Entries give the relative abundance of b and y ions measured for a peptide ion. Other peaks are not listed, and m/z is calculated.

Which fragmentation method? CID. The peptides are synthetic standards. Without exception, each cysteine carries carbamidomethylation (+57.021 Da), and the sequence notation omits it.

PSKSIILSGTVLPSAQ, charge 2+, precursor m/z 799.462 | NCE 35
• [305.146]=1 <y3>
• [313.187]=3 <b3>
• [400.219]=2 <b4>
• [402.198]=68 <y4>
• [442.266]=2 <b9²⁺>
• [513.303]=5 <b5>
• [515.282]=21 <y5>
• [598.866]=3 <b12²⁺>
• [614.351]=2 <y6>
• [626.387]=20 <b6>
• [647.392]=2 <b13²⁺>
• [690.909]=3 <b14²⁺>
• [707.419]=3 <y14²⁺>
• [715.398]=3 <y7>
• [726.427]=17 <b15²⁺>
• [739.471]=23 <b7>
• [750.935]=5 <y15²⁺>
• [772.420]=8 <y8>
• [826.503]=10 <b8>
• [859.452]=12 <y9>
• [883.525]=6 <b9>
• [972.536]=19 <y10>
• [984.572]=6 <b10>
• [1083.641]=21 <b11>
• [1085.620]=7 <y11>
• [1196.725]=100 <b12>
• [1198.704]=3 <y12>
• [1285.736]=2 <y13>
• [1380.810]=2 <b14>
• [1451.847]=6 <b15>

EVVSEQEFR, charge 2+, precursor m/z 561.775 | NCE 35
• [175.119]=11 <y1>
• [229.118]=14 <b2>
• [322.187]=30 <y2>
• [328.187]=7 <b3>
• [354.669]=4 <y5²⁺>
• [398.185]=17 <y6²⁺>
• [415.219]=4 <b4>
• [447.719]=63 <y7²⁺>
• [451.230]=29 <y3>
• [497.254]=2 <y8²⁺>
• [544.261]=36 <b5>
• [579.289]=52 <y4>
• [672.320]=4 <b6>
• [708.331]=26 <y5>
• [795.363]=100 <y6>
• [801.362]=4 <b7>
• [894.432]=39 <y7>
• [948.431]=5 <b8>

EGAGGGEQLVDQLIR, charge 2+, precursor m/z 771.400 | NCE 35
• [288.203]=10 <y2>
• [315.130]=2 <b4>
• [372.151]=3 <b5>
• [401.287]=12 <y3>
• [429.173]=3 <b6>
• [529.346]=25 <y4>
• [557.317]=2 <y9²⁺>
• [558.215]=4 <b7>
• [614.338]=2 <y11²⁺>
• [642.849]=12 <y12²⁺>
• [644.373]=100 <y5>
• [678.367]=9 <y13²⁺>
• [686.274]=4 <b8>
• [706.878]=2 <y14²⁺>
• [743.441]=58 <y6>
• [799.358]=8 <b9>
• [856.525]=37 <y7>
• [898.427]=17 <b10>
• [984.584]=31 <y8>
• [1013.453]=12 <b11>
• [1113.626]=8 <y9>
• [1141.512]=4 <b12>
• [1170.648]=10 <y10>
• [1227.669]=7 <y11>
• [1254.596]=5 <b13>
• [1284.691]=5 <y12>
• [1367.680]=10 <b14>